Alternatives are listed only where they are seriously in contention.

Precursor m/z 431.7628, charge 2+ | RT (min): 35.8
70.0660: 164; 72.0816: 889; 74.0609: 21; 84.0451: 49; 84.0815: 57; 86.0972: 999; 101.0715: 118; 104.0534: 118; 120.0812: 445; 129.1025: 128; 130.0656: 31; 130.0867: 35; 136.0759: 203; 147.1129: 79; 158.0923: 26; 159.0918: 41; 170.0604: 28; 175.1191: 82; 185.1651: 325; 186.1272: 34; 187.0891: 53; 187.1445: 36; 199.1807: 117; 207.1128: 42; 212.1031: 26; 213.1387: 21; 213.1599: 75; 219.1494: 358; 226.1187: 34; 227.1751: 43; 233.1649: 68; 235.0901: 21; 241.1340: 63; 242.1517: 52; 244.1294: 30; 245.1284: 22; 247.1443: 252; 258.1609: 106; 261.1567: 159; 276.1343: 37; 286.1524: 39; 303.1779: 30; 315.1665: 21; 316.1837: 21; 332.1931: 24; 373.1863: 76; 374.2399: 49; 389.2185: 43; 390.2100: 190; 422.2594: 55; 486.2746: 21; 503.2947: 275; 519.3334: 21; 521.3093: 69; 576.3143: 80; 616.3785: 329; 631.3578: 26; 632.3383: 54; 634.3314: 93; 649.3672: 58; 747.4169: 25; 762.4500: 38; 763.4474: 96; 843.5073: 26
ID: VFILSGAR
P(correct): 0.99
Modified residues: none; Theoretical neutral mass: 861.5072 Da; Order taken from the database: G6-A7
What each peak is: {"y1": 175.1191, "y3": 303.1779, "y4": 390.2100, "y5": 503.2947, "y6": 616.3785, "y7": 763.4474, "b2": 247.1443, "y1-NH3": 158.0923, "y3-NH3": 286.1524, "y4-NH3": 373.1863, "a2": 219.1494, "int(IL-CO)": 199.1807, "int(IL)": 227.1751, "imm. V": 72.0816, "imm. L/I": 86.0972, "imm. F": 120.0812}

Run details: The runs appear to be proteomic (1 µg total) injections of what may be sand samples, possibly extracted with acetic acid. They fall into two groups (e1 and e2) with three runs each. Proteolytic enzyme: trypsin. Fragmentation mode: HCD.